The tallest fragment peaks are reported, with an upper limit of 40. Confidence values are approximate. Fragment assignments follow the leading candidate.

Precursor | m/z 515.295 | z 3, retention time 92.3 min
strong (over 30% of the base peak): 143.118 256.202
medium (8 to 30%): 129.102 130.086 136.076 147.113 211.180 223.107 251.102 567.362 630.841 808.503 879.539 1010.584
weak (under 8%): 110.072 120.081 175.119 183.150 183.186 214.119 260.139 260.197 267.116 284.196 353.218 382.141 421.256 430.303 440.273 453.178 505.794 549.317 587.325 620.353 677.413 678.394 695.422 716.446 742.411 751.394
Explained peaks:
110.072 H immonium
129.102 y1-H2O+
130.086 y1-NH3+
136.076 Y immonium
143.118 a1+
147.113 y1+
223.107 SY-CO internal
251.102 SY internal
256.202 a2+
260.197 y2+
284.196 b2+
353.218 b3-H2O+
382.141 SYM internal
421.256 HGLI internal
430.303 y4+
440.273 y8++
453.178 SYMA internal
505.794 y9++
567.362 y5+
587.325 y10++
630.841 y11++
678.394 y6-NH3+
695.422 y6+
808.503 y7+
879.539 y8+
1010.584 y9+
Peptide matches:
1) (cam)-IISYMAIQHGLIK (leaning)
Observed mass: 1542.863 Da

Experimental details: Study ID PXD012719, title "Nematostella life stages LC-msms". Organism of origin: Nematostella vectensis. Digestion: trypsin. The fragmentation method was HCD, and the measurements were made on Q Exactive.